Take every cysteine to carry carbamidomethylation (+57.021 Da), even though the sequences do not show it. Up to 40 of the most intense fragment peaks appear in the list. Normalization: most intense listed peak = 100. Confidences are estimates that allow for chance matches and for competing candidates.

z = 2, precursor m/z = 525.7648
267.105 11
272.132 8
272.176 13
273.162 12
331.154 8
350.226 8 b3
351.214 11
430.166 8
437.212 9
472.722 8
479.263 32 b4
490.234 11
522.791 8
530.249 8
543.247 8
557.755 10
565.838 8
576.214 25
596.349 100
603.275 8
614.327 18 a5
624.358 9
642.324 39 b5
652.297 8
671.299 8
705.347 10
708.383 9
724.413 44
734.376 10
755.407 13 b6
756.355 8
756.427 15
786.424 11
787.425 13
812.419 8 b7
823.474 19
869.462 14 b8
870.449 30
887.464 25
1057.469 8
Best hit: IVHEYIGGY
Assignment confidence: 0.99
Other possibilities: n/a
Calculated mass: 1049.5182 Da
Precursor mass error: -3.0 ppm
Intensity explained: 21%
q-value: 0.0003
Measured neutral mass: 1049.515 Da

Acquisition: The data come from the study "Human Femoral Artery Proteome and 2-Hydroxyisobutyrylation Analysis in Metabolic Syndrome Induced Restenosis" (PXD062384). The sample was sourced from Homo sapiens. Digestion of the proteins employed trypsin. Source instrument: timsTOF Pro. Multiply charged fragments may be listed at their singly charged m/z, since the data were charge-deconvoluted.